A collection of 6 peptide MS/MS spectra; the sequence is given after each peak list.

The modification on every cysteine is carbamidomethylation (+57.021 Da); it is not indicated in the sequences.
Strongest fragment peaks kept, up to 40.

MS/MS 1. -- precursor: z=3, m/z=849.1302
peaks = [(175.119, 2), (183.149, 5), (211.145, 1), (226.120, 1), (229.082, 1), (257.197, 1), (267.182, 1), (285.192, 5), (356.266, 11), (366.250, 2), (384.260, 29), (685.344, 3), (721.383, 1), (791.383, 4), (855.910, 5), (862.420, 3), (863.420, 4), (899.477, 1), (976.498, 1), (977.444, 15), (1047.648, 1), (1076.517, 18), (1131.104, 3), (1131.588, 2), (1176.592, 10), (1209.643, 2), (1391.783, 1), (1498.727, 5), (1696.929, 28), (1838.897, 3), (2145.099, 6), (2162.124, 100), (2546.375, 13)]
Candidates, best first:
  KGVVPLLKPDEARNEYFIEATR (0.90)
Fragment annotation: y1 at 175.119 | y11++ at 685.344 | y12 at 1498.727 | y14++ at 855.910 | y15 at 1838.897 | y16++ at 976.498 | y18 at 2162.124 | y19++ at 1131.104 | b3 at 285.192 | b4 at 384.260 | b10 at 1047.648 | y18-NH3 at 2145.099 | b3-H2O at 267.182 | b4-H2O at 366.250 | a3 at 257.197 | a4 at 356.266 | PL-CO internal at 183.149 | PL internal at 211.145

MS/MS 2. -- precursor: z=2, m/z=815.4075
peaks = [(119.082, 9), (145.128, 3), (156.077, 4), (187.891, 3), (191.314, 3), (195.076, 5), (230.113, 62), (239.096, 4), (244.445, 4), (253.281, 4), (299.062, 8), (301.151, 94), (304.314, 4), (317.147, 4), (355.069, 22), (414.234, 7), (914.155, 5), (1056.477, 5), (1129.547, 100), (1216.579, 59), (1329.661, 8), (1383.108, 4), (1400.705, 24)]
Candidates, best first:
  TQALSPDEDVEKAAR (0.90)
Fragment annotation: y10 at 1129.547 | y11 at 1216.579 | y12 at 1329.661 | y13 at 1400.705 | b2 at 230.113 | b3 at 301.151 | b4 at 414.234 | b10 at 1056.477

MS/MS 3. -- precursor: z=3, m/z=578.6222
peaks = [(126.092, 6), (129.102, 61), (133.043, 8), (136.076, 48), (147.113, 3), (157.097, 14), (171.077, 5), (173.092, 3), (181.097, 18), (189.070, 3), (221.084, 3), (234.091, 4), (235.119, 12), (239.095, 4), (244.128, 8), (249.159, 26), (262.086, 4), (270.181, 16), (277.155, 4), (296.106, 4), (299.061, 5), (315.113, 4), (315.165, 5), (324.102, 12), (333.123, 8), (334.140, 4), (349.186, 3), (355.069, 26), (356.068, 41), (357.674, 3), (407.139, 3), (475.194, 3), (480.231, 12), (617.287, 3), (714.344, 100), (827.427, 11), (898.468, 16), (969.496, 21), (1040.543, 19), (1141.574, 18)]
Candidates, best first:
  GVIYCTAAAIPHMMAK (0.99)
Fragment annotation: y1 at 147.113 | y3 at 349.186 | y4 at 480.231 | y5 at 617.287 | y6 at 714.344 | y6++ at 357.674 | y7 at 827.427 | y8 at 898.468 | y9 at 969.496 | y10 at 1040.543 | y11 at 1141.574 | b2 at 157.097 | b3 at 270.181 | a2 at 129.102 | TA internal at 173.092 | CT-CO internal at 234.091 | PH internal at 235.119 | TAA internal at 244.128 | IY-CO internal at 249.159 | CT internal at 262.086 | IY internal at 277.155 | YC-CO internal at 296.106 | CTA-H2O internal at 315.113 | TAAA internal at 315.165 | YC internal at 324.102 | CTA internal at 333.123 | immonium C(cam) at 133.043 | immonium Y at 136.076

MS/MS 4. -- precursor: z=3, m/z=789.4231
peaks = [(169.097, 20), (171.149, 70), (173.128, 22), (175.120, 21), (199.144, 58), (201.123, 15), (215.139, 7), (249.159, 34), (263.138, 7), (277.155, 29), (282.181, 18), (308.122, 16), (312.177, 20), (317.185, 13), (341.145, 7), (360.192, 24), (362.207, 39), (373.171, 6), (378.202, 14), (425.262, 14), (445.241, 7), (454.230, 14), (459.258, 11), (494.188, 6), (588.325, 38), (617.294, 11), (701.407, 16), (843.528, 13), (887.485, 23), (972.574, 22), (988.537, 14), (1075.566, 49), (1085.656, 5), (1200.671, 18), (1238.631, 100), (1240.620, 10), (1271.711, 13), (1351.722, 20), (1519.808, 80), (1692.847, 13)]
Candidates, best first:
  VVYLTVGDPALYSTWIYIHR (0.99)
Fragment annotation: y1 at 175.120 | y2 at 312.177 | y3 at 425.262 | y4 at 588.325 | y5 at 701.407 | y6 at 887.485 | y7 at 988.537 | y8 at 1075.566 | y9 at 1238.631 | y10 at 1351.722 | y12 at 1519.808 | b2 at 199.144 | b3 at 362.207 | a2 at 171.149 | PA internal at 169.097 | TV-CO internal at 173.128 | TV internal at 201.123 | LT internal at 215.139 | YL-CO internal at 249.159 | VY internal at 263.138 | YL internal at 277.155 | PAL internal at 282.181 | GDPA internal at 341.145 | YLT-H2O internal at 360.192 | TVGD internal at 373.171 | YLT internal at 378.202 | PALY internal at 445.241

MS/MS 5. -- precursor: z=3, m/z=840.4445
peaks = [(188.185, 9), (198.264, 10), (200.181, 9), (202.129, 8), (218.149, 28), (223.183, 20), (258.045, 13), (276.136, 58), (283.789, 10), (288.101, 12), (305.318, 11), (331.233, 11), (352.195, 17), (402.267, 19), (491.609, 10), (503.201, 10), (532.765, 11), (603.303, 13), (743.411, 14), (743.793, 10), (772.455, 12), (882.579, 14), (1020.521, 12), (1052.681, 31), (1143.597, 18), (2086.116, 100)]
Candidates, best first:
  GTM[Oxidation]KPIVYNIDKQQDQEIALAK (0.90)
Fragment annotation: y2 at 218.149 | y3 at 331.233 | y4 at 402.267 | y7 at 772.455 | y10 at 1143.597 | y18 at 2086.116 | b7 at 743.411 | b9 at 1020.521 | b3-H2O at 288.101 | M[Oxidation]K internal at 276.136

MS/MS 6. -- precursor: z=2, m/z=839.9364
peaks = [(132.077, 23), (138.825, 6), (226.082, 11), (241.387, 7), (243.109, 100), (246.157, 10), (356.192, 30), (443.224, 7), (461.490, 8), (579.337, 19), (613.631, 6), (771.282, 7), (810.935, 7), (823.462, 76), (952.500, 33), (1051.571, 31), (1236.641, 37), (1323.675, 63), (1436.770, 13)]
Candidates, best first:
  NQLSGQVEPFPHVAR (0.99)
Fragment annotation: y2 at 246.157 | y5 at 579.337 | y7 at 823.462 | y8 at 952.500 | y9 at 1051.571 | y11 at 1236.641 | y12 at 1323.675 | y13 at 1436.770 | b2 at 243.109 | b3 at 356.192 | b4 at 443.224 | b2-NH3 at 226.082

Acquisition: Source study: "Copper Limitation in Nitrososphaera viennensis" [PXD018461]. Sample source (organism): Nitrososphaera viennensis EN76. The proteins had been digested by trypsin. MS/MS acquired on Q Exactive Plus. Where isotope peaks gave a fragment's charge, it was converted to its singly charged m/z.